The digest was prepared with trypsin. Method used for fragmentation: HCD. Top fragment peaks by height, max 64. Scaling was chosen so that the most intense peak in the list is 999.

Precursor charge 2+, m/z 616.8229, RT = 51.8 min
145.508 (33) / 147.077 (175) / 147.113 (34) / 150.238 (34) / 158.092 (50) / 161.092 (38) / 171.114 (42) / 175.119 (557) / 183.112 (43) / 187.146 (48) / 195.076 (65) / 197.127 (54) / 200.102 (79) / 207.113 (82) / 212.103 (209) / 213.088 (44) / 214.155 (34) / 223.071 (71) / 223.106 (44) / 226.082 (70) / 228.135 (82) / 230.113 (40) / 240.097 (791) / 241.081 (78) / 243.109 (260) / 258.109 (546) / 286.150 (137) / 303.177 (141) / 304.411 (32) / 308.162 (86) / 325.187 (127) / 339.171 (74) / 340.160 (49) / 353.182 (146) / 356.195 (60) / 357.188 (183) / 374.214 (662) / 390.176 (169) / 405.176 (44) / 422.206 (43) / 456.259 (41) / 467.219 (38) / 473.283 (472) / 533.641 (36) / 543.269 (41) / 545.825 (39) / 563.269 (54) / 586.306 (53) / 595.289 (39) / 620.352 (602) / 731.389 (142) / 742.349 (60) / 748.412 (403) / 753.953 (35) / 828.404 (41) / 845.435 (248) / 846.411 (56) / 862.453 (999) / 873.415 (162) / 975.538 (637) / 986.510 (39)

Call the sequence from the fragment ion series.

The precursor's neutral mass is 1231.631 Da, given m/z 616.8229 and charge 2+.

Starting from water plus a proton (19.018), the y series reads from the C-terminus:
y1 175.119: +156.101 = R
y2 303.177: +128.058 = Q
y3 374.214: +71.037 = A
y4 473.283: +99.069 = V
y5 620.352: +147.069 = F
y6 748.412: +128.060 = Q
y7 862.453: +114.041 = N
y8 975.538: +113.085 = L/I
Taking the last y ion from MH+ leaves 257.10 = a mass that would fit A + W, or E + Q

Putting the steps together: {257.10}LNQFVAQR. This is not a full sequence. I and L are not distinguished.

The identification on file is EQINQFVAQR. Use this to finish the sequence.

EQ accounts for the 257.10 gap (calc. 257.101).
Peptide mass: 1231.631 Da (calculated).

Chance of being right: 99%
Annotation:
y1-NH3+: 158.092
int. VA: 171.114
y1+: 175.119
int. AQ: 200.102
int. IN: 228.135
a2+: 230.113
b2-H2O+: 240.097
b2-NH3+: 241.081
int. NQ: 243.109
b2+: 258.109
y2-NH3+: 286.150
y2+: 303.177
b3-H2O+: 353.182
int. QIN: 356.195
y3-NH3+: 357.188
y3+: 374.214
int. NQF: 390.176
y4-NH3+: 456.259
y4+: 473.283
b5-H2O+: 595.289
y5+: 620.352
y6-NH3+: 731.389
b6-H2O+: 742.349
y6+: 748.412
y7+: 862.453
y8+: 975.538